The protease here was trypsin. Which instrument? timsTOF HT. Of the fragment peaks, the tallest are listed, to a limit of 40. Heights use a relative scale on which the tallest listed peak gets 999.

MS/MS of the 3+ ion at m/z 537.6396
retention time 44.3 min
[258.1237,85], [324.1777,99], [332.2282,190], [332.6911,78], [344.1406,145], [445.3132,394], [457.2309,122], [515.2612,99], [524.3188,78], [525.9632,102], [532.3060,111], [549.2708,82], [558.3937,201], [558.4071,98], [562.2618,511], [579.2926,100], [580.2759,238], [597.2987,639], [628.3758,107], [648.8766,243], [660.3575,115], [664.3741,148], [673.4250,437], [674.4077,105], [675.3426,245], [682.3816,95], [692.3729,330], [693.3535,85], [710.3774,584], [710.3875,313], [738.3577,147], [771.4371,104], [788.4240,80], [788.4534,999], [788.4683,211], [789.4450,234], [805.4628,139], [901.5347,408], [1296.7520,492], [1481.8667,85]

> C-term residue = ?
The residue is lysine (K).

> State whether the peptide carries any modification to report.
Reportable modification: yes; deamidation on N10.

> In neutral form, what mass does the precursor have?
1609.897 Da, calculated as (m/z − 1.00728) × 3.

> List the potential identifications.
1. EGKPANIIDN[Deamidated]ILKGK [99%]

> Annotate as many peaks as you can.
y3 = 332.2282, y4 = 445.3132, internal IIDN[Deamidated] = 457.2309, y5 = 558.3937, b6-18 = 579.2926, b6-17 = 580.2759, b6 = 597.2987, y12^2 = 648.8766, y6 = 673.4250, b7-18 = 692.3729, b7-17 = 693.3535, b7 = 710.3875, y7 = 788.4534, b8-18 = 805.4628, y8 = 901.5347, y12 = 1296.7520, y14 = 1481.8667

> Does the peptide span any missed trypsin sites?
1 (after K13).

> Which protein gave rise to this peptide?
Elongation factor Ts (tsf, A0A3M7L7Q4), residues 215 to 229.

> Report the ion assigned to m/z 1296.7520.
The ion y12 gives the peak at m/z 1296.7520; it corresponds to the last 12 residues (PANIIDNILKGK), charge 1+.